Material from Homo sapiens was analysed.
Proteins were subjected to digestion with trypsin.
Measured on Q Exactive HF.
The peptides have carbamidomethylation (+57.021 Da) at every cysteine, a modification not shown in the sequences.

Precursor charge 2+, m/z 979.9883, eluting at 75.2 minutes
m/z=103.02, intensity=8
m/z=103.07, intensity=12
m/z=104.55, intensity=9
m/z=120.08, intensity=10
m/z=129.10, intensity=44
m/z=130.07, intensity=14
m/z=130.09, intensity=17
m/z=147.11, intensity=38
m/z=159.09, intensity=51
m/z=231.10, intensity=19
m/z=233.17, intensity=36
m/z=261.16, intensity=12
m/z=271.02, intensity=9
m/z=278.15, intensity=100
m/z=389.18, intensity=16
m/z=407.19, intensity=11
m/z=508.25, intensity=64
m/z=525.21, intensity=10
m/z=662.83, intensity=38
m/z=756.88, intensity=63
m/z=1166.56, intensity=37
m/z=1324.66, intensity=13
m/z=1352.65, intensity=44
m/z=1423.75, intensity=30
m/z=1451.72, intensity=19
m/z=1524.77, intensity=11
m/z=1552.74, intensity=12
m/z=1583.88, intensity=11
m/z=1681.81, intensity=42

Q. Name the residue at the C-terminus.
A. K, that is, lysine.

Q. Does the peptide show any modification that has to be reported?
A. No, none to report.

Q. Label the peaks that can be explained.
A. 120.08 is immonium F | 129.10 is y1-H2O+ | 130.09 is y1-NH3+ | 147.11 is y1+ | 159.09 is immonium W | 231.10 is internal-TE | 233.17 is a2+ | 261.16 is b2+ | 278.15 is y2+ | 389.18 is y3-H2O+ | 407.19 is y3+ | 508.25 is y4+ | 756.88 is y12++ | 1166.56 is b10+ | 1324.66 is a11+ | 1352.65 is b11+ | 1451.72 is b12+ | 1681.81 is b14+

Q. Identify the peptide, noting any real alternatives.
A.
* FLADFRDLTSWVTEMK 99%

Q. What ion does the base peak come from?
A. It is y2+ at m/z 278.15: the last 2 residues (MK), charge 1+.

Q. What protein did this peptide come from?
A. Spectrin alpha chain, non-erythrocytic 1 (SPTAN1, Q13813), residues 366 to 381.

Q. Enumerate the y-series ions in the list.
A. y1, y2, y3, y4 and y12.

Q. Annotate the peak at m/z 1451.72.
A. At m/z 1451.72: b12+, corresponding to the first 12 residues (FLADFRDLTSWV), charge 1+.